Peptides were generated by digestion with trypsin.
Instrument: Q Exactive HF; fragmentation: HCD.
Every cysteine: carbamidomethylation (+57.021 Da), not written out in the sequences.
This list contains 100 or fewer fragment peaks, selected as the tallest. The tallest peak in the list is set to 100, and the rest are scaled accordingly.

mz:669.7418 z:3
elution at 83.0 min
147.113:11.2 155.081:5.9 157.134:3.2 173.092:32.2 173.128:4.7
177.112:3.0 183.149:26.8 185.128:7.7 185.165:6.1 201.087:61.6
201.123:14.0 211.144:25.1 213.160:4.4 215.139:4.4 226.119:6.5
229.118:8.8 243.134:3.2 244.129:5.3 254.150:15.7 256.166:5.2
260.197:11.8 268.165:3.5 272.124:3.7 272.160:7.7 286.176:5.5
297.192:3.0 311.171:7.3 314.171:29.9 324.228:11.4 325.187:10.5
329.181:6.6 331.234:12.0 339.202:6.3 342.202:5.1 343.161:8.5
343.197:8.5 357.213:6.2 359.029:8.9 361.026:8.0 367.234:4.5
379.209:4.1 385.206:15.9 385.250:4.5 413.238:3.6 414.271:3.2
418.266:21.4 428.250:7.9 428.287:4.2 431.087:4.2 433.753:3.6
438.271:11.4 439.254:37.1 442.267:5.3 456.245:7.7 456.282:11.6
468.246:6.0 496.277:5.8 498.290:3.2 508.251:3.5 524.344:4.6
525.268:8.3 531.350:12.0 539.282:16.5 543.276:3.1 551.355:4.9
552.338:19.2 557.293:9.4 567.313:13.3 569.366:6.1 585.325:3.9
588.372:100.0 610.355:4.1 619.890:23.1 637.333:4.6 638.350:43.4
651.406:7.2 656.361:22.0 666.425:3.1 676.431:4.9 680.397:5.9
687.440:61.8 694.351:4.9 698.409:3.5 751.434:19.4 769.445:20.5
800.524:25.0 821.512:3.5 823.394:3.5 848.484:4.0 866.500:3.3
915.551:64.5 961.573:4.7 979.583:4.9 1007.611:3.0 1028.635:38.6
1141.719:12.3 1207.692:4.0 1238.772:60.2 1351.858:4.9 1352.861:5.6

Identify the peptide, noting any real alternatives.
AEIAATVLPLLDLVGLSALK
Match probability: 99%

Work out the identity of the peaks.
y6 = 588.372; y9 = 915.551; y7 = 687.440; b2 = 201.087; y12 = 1238.772; b7-H2O = 638.350; y10 = 1028.635; PLLD internal = 439.254; a2 = 173.092; b3 = 314.171; LP-CO internal = 183.149; LP internal = 211.144; y8 = 800.524; y12 2+ = 619.890; b7 = 656.361; y4 = 418.266; b8 = 769.445; b8-H2O = 751.434; PLLDL internal = 552.338; b6-H2O = 539.282; b4 = 385.206; ATV-H2O internal = 254.150; y4-NH3 2+ = 201.123; y11 = 1141.719; y5 = 531.350; y3 = 331.234; y2 = 260.197; LPL internal = 324.228; y1 = 147.113; b6 = 557.293; LD internal = 229.118; AATV internal = 343.197; a5 = 428.250; IA internal = 185.128; b5 = 456.245; ATV internal = 272.160; PLLDLV internal = 651.406; GLSA internal = 329.181; AAT-H2O internal = 226.119; a4 = 357.213; VL-CO internal = 185.165; y13 13C = 1352.861; a3 = 286.176; AAT internal = 244.129; IAA internal = 256.166; LLD internal = 342.202; b10 = 979.583; y13 = 1351.858; y13 2+ = 676.431; b10-H2O = 961.573; EI-CO internal = 215.139; VL internal = 213.160; b12 = 1207.692; b9-H2O = 848.484; b9 = 866.500; EI internal = 243.134; IA-CO internal = 157.134

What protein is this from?
Methionine import ATP-binding protein MetN (metN, Q0KDG3), residues 115 to 134.

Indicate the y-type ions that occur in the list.
y1, y2, y3, y4, y5, y6, y7, y8, y9, y10, y11, y12 and y13.